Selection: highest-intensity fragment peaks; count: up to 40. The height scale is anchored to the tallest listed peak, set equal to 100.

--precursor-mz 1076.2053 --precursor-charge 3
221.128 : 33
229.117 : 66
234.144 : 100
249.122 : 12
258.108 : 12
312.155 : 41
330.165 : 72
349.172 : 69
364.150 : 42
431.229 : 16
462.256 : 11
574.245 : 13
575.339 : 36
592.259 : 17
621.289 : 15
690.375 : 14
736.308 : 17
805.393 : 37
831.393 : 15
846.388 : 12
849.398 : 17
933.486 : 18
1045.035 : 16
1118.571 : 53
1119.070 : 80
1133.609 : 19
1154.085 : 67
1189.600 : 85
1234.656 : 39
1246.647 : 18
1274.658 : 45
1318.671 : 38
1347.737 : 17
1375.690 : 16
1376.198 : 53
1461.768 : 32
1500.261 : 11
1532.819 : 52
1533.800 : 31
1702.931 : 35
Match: LDTFDSGLAAFEQEGIANLTSLKDDLIDSK
Match probability: 99%
Other possibilities: none found
Modified residues: none; Chemical formula: C141H224N34O52; Error: +0.4 ppm; Matched intensity: 86%; Cleavages seen: 23 of 29; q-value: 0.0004; Protein match: SH3 domain-containing protein (TRIADDRAFT_59818, B3S6I6)
Annotation: y2+ = 234.14; y3+ = 349.17; y4+ = 462.26; y5+ = 575.34; y6+ = 690.38; y7+ = 805.39; y8+ = 933.49; y10+ = 1133.61; y11+ = 1234.66; y12+ = 1347.74; y13+ = 1461.77; y14+ = 1532.82; y16+ = 1702.93; y19++ = 1045.04; y20++ = 1118.57; y21++ = 1154.09; y22++ = 1189.60; y24++ = 1274.66; y26++ = 1375.69; b2+ = 229.12; b3+ = 330.17; b5+ = 592.26; b7+ = 736.31; b8+ = 849.40; b3-H2O+ = 312.16; b5-H2O+ = 574.25; b8-H2O+ = 831.39; int(TF-CO) = 221.13; int(TF) = 249.12; int(EQ) = 258.11; int(DTF) = 364.15; y20++ isotope = 1119.07

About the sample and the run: Species of origin: Trichoplax sp. H2. Sample details: material: whole animals. Proteolytic enzyme: trypsin. The mass spectrometer used was Q Exactive, with HCD as the fragmentation method.